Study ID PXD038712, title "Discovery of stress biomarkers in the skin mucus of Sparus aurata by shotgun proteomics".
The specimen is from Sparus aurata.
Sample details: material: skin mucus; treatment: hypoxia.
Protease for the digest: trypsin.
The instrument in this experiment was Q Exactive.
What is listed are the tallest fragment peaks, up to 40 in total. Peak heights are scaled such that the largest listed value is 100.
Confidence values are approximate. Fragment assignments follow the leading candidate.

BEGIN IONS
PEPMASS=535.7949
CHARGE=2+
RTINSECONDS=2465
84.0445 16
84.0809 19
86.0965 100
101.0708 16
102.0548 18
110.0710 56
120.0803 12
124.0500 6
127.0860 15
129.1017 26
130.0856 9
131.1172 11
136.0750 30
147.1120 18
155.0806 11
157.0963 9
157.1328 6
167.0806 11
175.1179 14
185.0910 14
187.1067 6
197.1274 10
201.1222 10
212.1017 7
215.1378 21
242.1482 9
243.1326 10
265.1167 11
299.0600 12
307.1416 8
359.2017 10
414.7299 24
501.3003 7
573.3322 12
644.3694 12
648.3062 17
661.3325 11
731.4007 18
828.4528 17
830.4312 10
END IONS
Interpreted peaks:
- y1, 175.12
- y3, 359.20
- y5, 573.33
- y6, 644.37
- y7, 731.40
- y8, 828.45
- y8 2+, 414.73
- b2, 243.13
- a2, 215.14
- imm. E-H2O, 84.04
- imm. L/I, 86.10
- imm. E, 102.05
Rank 1: LEPSATLPSR
Estimated confidence: 99%
Theoretical neutral mass: 1069.5768 Da; Mass error: -1.4 ppm; Matched intensity: 41%